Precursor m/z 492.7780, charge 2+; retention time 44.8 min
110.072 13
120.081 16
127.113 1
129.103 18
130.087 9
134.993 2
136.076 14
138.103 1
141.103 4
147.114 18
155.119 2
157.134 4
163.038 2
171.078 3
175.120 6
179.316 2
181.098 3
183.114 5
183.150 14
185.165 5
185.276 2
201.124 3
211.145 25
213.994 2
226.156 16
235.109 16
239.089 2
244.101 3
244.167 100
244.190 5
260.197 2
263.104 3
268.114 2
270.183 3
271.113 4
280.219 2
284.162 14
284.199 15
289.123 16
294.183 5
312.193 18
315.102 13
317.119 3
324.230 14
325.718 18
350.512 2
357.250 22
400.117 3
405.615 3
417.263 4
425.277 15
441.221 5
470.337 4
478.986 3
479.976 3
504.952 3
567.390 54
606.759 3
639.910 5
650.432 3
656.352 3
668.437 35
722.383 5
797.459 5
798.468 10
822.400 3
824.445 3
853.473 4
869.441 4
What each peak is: 147.114 y(1), 244.167 y(2), 357.250 y(3), 470.337 y(4), 567.390 y(5), 284.199 y(5)++, 668.437 y(6), 130.087 y(1)-NH3, 226.156 y(2)-H2O, 650.432 y(6)-H2O, 325.718 y(6)-H2O++, 129.103 a(1), 183.150 internal PL-CO, 211.145 internal PL, 294.183 internal TPL-H2O, 312.193 internal TPL, 324.230 internal PLL, 425.277 internal TPLL
Proposed sequence: [+43.0058]-LC[+57.0215]TPLLPK
Est. probability: 90%
Not ruled out: nothing close
Share of listed intensity explained: 62%
Backbone bonds with an ion: 6 of 7
Protein match: Properdin (CFP, P27918)
Position in protein: 406-413

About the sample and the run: Taxonomy: Homo sapiens. Proteins were cut into peptides with trypsin. How were the ions fragmented? By HCD.